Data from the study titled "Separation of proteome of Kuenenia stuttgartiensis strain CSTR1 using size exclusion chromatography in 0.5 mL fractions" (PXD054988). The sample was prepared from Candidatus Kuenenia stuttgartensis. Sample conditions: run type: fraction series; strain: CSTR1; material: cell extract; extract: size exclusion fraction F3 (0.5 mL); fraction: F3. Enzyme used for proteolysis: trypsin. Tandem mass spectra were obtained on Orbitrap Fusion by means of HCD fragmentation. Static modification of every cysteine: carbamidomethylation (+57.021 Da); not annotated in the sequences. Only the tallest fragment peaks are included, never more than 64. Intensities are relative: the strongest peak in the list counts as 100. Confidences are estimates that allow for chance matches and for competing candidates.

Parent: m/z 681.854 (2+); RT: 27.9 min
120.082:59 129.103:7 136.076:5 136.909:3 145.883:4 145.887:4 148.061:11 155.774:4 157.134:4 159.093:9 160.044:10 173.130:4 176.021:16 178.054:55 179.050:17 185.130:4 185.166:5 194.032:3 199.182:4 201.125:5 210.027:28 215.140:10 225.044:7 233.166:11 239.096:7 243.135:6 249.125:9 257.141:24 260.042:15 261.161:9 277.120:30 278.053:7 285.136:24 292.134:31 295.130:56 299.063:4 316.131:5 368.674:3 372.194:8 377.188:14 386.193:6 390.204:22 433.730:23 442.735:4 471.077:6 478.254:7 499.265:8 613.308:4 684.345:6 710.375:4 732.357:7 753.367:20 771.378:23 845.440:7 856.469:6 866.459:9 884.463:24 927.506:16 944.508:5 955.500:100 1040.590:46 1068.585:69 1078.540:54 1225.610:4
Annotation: 955.50 [b9], 1068.59 [b10], 120.08 [immonium F], 295.13 [y2], 1040.59 [a10], 277.12 [y2-H2O], 884.46 [b8], 771.38 [b7], 433.73 [b8-H2O^2], 390.20 [y3-H2O], 753.37 [b7-H2O], 927.51 [a9], 377.19 [b7-H2O^2], 148.06 [y1], 233.17 [IF-CO internal], 261.16 [IF internal], 866.46 [b8-H2O], 499.27 [b4], 478.25 [b9^2], 856.47 [a8], 684.35 [b6], 386.19 [b7^2], 201.13 [SL internal], 442.74 [b8^2], 613.31 [b5], 157.13 [LA-CO internal], 185.13 [LA internal], 173.13 [SL-CO internal]
Possible identities:
1. RLNDNASLAIFE: 99%
Formula: C59H95N17O20
Monoisotopic mass: 1361.6939 Da
Intensity explained: 59%
Cleavages seen: 8 of 11
Measured neutral mass: 1361.693 Da